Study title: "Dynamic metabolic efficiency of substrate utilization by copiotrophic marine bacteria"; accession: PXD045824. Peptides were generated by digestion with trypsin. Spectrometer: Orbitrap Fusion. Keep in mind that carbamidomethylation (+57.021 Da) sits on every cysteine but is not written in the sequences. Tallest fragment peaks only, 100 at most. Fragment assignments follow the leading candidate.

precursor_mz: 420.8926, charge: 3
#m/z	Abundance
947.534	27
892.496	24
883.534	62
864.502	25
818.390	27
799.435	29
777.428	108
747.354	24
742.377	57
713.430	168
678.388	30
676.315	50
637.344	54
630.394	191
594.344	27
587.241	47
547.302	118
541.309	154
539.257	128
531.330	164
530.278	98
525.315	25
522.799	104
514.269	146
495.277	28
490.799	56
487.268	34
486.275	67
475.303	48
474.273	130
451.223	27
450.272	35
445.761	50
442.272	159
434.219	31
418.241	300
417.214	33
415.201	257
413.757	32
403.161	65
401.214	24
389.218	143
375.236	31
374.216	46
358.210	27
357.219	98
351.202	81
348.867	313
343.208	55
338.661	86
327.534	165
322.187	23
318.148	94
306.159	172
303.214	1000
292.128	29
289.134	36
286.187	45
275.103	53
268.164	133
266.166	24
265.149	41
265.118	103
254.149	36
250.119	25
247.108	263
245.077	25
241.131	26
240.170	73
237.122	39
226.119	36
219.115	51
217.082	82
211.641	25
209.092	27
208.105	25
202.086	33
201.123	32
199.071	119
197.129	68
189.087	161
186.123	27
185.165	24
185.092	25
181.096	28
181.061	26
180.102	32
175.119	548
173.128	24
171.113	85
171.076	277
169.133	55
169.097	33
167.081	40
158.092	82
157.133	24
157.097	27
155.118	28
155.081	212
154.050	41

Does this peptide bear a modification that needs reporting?
The answer is yes: oxidation on M6.

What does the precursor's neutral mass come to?
1259.656 Da, i.e. (m/z − 1.00728) × 3.

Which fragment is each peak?
175.119 -> y1, 303.214 -> y2, 418.241 -> y3, 531.330 -> y4, 266.166 -> y4++, 630.394 -> y5, 777.428 -> y6, 389.218 -> y6++, 445.761 -> y7++, 947.534 -> y8, 474.273 -> y8++, 522.799 -> y9++, 348.867 -> y9+++, 217.082 -> b2, 158.092 -> y1-NH3, 286.187 -> y2-NH3, 401.214 -> y3-NH3, 713.430 -> y6-CH4SO, 357.219 -> y6-CH4SO++, 883.534 -> y8-CH4SO, 442.272 -> y8-CH4SO++, 490.799 -> y9-CH4SO++, 199.071 -> b2-H2O, 189.087 -> a2, 268.164 -> int. PGI, 318.148 -> int. GIM[Oxidation], 415.201 -> int. PGIM[Oxidation], 417.214 -> int. GIM[Oxidation]V, 514.269 -> int. PGIM[Oxidation]V

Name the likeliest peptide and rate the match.
1. ESPGIM[Oxidation]VIDKR | secure
Another precursor seems to contribute: ITRPGPGALAAHGYSGR, charge 4, m/z 420.98; its peaks: 525.315 -> b5, 539.257 -> y5, 676.315 -> y6, 747.354 -> y7, 818.390 -> y8